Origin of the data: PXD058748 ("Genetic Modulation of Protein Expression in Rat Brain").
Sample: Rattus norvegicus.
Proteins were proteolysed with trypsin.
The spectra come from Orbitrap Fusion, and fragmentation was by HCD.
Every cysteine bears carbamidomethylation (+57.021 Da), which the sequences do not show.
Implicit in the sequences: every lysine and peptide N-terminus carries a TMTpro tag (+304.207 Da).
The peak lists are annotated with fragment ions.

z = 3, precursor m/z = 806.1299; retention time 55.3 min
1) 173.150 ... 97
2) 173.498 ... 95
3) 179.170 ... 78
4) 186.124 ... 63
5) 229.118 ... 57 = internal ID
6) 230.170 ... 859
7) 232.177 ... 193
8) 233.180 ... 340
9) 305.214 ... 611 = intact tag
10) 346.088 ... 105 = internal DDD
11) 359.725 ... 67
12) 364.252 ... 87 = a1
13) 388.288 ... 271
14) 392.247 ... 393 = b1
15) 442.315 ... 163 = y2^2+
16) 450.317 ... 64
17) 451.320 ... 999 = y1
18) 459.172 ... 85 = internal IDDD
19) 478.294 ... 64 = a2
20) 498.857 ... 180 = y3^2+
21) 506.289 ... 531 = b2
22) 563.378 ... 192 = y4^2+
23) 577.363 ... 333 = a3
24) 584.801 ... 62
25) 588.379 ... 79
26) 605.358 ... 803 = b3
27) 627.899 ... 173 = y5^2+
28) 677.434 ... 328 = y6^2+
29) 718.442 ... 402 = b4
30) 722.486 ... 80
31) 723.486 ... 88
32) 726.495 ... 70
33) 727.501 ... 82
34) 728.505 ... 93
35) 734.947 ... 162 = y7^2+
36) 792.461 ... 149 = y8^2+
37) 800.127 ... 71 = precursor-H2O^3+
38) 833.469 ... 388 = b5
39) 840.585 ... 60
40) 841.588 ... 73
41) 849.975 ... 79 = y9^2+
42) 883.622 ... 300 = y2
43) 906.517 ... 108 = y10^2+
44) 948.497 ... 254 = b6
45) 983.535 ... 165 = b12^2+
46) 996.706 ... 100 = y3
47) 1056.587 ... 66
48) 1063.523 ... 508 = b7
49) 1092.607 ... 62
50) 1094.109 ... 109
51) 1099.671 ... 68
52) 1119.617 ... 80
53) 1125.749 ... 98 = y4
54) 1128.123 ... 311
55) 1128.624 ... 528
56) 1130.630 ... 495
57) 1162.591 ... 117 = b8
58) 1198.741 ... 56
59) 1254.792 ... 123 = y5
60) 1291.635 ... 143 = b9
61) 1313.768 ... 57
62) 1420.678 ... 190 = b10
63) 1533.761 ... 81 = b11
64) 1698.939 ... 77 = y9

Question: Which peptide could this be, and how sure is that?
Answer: SNVIDDDVEEIKK (confidence 0.99)

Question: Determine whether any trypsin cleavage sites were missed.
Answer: 1, namely after K12.

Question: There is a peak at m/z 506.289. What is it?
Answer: Identity of m/z 506.289: b2 - the first 2 residues (SN), charge 1+.